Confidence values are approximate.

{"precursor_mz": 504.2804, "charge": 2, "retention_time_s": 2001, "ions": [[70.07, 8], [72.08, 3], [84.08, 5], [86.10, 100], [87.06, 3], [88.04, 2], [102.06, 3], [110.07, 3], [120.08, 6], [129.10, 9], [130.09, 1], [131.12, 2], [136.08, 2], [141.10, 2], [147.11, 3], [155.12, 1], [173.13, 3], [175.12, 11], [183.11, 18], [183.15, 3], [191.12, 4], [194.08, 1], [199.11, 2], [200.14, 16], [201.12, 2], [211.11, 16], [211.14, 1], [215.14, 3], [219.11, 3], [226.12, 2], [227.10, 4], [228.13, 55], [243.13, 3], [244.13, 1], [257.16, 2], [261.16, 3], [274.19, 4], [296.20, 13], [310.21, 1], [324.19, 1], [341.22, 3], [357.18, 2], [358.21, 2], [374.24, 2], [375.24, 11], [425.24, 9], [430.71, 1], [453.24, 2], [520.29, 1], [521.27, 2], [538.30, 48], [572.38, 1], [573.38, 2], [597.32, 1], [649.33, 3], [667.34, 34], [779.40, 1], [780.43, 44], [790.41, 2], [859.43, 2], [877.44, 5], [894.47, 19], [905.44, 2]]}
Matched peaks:
| m/z | ion |
|---|---|
| 175.12 | y1 +R |
| 274.19 | y2 +V |
| 375.24 | y3 +T |
| 538.30 | y4 +Y |
| 667.34 | y5 +E |
| 780.43 | y6 +L |
| 894.47 | y7 +N |
| 228.13 | b2 +LN |
| 341.22 | b3 +L |
| 257.16 | y2-NH3 |
| 358.21 | y3-NH3 |
| 520.29 | y4-H2O |
| 521.27 | y4-NH3 |
| 649.33 | y5-H2O |
| 877.44 | y7-NH3 |
| 211.11 | b2-NH3 |
| 324.19 | b3-NH3 |
| 453.24 | b4-NH3 |
| 200.14 | a2 |
| 173.13 | internal TV-CO |
| 183.11 | internal TV-H2O |
| 201.12 | internal TV |
| 215.14 | internal LE-CO |
| 243.13 | internal LE |
| 357.18 | internal NLE |
| 72.08 | Imm-V |
| 86.10 | Imm-L/I |
| 87.06 | Imm-N |
| 102.06 | Imm-E |
| 136.08 | Imm-Y |
Proposed peptide: LNLEYTVR (0.99)
Modifications: none
Chemical formula: C45H74N12O14
Monoisotopic mass: 1006.5447 Da
Bonds covered: 7 of 7
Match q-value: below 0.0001
Protein match: Energy-dependent translational throttle protein EttA (ettA, A0A6L9JRA0)
Protein positions: 80-87
Measured neutral mass: 1006.546 Da
Residues whose order the peaks leave open: none

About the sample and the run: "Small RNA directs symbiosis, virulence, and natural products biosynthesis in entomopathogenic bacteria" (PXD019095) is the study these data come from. Sample: Photorhabdus laumondii. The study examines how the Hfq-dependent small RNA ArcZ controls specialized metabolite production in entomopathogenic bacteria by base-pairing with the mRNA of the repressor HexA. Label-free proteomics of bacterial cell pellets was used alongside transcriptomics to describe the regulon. enzyme=trypsin. Tandem mass spectra were obtained on Q Exactive.